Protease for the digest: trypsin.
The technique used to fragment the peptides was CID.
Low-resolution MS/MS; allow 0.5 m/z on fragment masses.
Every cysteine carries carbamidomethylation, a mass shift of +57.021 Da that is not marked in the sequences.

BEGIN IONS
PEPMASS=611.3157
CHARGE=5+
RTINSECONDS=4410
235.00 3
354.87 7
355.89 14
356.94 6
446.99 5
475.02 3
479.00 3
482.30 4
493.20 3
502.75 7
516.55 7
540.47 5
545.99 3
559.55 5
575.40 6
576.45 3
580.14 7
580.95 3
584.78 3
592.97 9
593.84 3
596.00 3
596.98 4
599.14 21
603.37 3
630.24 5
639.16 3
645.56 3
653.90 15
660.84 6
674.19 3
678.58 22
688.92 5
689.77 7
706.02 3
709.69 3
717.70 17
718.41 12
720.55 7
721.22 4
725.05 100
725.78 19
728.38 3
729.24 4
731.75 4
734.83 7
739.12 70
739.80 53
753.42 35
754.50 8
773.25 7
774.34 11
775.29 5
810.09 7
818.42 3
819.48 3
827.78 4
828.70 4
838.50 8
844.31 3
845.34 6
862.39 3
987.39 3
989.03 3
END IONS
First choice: VGWARPELRPDVELGADDLAYVFNGHR 98%
Mods: none
Molecular formula: C137H206N40O40
Calculated monoisotopic mass: 3051.5315 Da
Bonds covered: 5 of 26
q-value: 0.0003
Observed mass: 3051.542 Da
Order not fixed by the main ion series: V1-D11, V12-E13, G15-Y21, F23-R27
Fragment annotation: y16^3+ 592.97, y5 630.24, y11^2+ or b18-H2O^3+ 653.90, y13^2+ 717.70, y6 729.24, b13^2+ 753.42, y14^2+ 774.34